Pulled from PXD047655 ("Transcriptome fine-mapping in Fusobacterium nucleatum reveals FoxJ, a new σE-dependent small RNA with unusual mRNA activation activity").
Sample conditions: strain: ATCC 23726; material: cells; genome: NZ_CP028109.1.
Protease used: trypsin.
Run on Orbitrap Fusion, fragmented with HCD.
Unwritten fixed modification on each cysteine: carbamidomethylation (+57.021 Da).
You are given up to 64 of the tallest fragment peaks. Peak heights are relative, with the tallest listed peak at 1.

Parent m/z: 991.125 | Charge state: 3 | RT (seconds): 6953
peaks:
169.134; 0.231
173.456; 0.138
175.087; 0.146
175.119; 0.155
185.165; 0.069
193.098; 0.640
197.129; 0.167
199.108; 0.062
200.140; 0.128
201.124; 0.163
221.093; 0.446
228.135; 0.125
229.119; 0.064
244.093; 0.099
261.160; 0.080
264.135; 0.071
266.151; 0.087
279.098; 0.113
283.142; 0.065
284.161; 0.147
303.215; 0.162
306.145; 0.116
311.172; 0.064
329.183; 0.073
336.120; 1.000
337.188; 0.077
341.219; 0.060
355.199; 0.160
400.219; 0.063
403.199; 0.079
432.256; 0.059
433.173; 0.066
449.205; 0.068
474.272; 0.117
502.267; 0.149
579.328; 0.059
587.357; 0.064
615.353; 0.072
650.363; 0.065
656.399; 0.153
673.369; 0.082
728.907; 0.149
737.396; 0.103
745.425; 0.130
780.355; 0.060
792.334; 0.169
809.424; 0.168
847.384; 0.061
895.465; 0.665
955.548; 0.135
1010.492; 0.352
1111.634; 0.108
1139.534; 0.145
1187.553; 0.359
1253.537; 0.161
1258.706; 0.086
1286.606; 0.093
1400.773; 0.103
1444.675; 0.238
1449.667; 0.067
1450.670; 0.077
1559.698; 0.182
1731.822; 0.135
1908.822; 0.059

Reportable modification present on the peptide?
Yes. Modification list: deamidation on N19.

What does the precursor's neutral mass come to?
2970.353 Da, obtained as 3 × (m/z − 1.00728).

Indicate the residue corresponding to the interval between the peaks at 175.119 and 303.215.
Peak-to-peak difference 128.096; matches lysine (K), residue mass 128.095.

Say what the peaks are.
y1	175.119
y2	303.215
y3	432.256
y4	579.328
y5	650.363
y6	737.396
y8	895.465
y9	1010.492
y10	1139.534
y11	1286.606
y13	1444.675
y14	1559.698
y14++	780.355
y17	1908.822
b2	221.093
b3	336.120
b4	449.205
a2	193.098
PV-CO internal	169.134
PV internal	197.129
DL-CO internal	201.124
DL internal	229.119
FL internal	261.160
PVS-H2O internal	266.151
YD internal	279.098
PVS internal	284.161
SAF internal	306.145
PVSA internal	355.199
PVSAF internal	502.267
PVSAFL internal	615.353

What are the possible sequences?
- GYDLPVSAFLGYEDGTFEN(+0.98)GTSAFEKR [0.99]